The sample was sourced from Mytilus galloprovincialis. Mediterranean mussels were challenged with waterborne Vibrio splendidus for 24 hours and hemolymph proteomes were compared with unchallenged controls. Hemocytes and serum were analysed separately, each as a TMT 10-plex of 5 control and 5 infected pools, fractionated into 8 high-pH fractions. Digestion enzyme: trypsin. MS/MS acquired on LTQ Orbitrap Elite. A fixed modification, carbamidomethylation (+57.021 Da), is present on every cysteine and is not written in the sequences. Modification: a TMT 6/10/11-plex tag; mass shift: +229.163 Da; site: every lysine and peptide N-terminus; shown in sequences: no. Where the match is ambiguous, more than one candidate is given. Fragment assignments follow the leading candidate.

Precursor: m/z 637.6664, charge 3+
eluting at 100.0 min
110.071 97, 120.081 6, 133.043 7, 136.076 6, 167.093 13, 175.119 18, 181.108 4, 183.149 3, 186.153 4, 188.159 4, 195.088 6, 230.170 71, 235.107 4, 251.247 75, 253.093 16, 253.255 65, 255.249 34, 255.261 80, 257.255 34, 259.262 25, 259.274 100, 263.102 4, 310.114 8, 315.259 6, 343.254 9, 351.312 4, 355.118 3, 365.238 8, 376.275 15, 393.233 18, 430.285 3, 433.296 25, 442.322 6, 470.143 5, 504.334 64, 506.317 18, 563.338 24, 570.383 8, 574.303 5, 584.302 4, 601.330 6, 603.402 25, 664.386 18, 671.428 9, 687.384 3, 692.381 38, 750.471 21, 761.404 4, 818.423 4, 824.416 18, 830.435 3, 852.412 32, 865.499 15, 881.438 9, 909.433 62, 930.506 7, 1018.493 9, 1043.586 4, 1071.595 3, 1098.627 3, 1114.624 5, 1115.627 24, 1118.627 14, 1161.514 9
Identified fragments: 110.071 is immonium H, 230.170 is intact tag, 504.334 is y3, 909.433 is b6, 692.381 is b4, 852.412 is b5, 433.296 is y2, 603.402 is y4, 563.338 is b3, 750.471 is y5, 393.233 is b1, 506.317 is b2, 664.386 is a4, 824.416 is a5, 865.499 is y6, 376.275 is y1, 1161.514 is b8, 881.438 is a6, 310.114 is internal GHD, 365.238 is a1, 133.043 is immonium C(cam), 120.081 is immonium F, 136.076 is immonium Y, 470.143 is internal CGHD, 355.118 is internal CGH
Candidate peptides:
* YLGECGHDFVAGK (prob. 0.99)
Modified residues: only the fixed ones; Chemical formula: C80[13C]8H133N19[15N]2O24S; Calculated monoisotopic mass: 1909.9762 Da; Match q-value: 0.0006; Protein match: Glutathione S-transferase (MGAL_10B042875, A0A8B6BDZ8); Residues: 163-175; Protein's organism: Mytilus galloprovincialis; Residues the ladder does not order: none